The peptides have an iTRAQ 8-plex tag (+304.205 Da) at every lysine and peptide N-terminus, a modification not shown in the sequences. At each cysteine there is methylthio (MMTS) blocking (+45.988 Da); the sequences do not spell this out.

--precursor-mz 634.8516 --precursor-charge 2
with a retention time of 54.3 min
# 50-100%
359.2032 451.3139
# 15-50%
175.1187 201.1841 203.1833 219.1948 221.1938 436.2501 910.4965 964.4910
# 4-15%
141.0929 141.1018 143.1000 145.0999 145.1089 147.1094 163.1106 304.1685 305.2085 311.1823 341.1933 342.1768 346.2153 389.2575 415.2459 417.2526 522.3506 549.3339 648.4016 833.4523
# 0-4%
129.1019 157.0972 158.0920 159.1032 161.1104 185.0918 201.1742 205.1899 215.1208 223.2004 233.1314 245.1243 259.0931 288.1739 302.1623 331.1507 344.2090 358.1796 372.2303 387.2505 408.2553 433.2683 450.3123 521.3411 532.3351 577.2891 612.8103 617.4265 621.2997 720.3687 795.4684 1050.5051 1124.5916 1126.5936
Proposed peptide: MLVFDPSR (confidence 0.99)
Mods: only the fixed ones
Theoretical neutral mass: 1267.6901 Da
Intensity explained: 39%
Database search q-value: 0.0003
Annotation: [(158.0920, "y1-NH3"), (175.1187, "y1"), (245.1243, "y2-NH3"), (341.1933, "y3-H2O"), (342.1768, "y3-NH3"), (359.2032, "y3"), (408.2553, "a1"), (436.2501, "b1"), (521.3411, "a2"), (549.3339, "b2"), (621.2997, "y5"), (648.4016, "b3"), (720.3687, "y6"), (795.4684, "b4"), (833.4523, "y7"), (910.4965, "b5")]

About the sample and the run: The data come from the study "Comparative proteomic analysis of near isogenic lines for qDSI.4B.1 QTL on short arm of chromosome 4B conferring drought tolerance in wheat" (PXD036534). The sample derives from Triticum aestivum. Recorded for this sample: strain: near-isogenic line pair qDSI.4B.1-8; material: flag leaf; time: 7 days after anthesis; fraction: 8. Protease used: trypsin. Acquired on Q Exactive HF.